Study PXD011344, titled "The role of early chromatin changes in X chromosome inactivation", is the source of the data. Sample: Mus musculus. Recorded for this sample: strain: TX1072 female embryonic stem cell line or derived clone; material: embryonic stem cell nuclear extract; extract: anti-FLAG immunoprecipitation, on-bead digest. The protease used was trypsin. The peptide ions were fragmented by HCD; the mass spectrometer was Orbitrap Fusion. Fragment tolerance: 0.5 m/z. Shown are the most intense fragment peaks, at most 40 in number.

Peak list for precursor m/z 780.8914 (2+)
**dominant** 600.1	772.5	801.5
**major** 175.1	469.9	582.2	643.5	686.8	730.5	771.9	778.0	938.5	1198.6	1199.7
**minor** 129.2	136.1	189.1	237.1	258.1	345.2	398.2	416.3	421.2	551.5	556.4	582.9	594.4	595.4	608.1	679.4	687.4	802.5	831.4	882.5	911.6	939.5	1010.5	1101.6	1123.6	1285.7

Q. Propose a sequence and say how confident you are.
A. STSSPYHASNLLQR - secure

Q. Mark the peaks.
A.
136.1,imm. Y
175.1,y1
189.1,b2
258.1,b3-H2O
345.2,b4-H2O
416.3,y3
469.9,y8(2+)
551.5,y9(2+)
595.4,a6
600.1,y10(2+)
643.5,y5
686.8,y12(2+)
730.5,y6
771.9,prec-H2O(2+)
801.5,y7
802.5,y7 iso1
831.4,b8
938.5,y8
939.5,y8 iso1
1101.6,y9
1198.6,y10
1199.7,y10 iso1
1285.7,y11

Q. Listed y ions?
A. y1, y3, y5, y6, y7, y8, y9, y10, y11 and y12.

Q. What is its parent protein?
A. Inactive tyrosine-protein kinase PEAK1 (Peak1, Q69Z38), residues 874 to 887.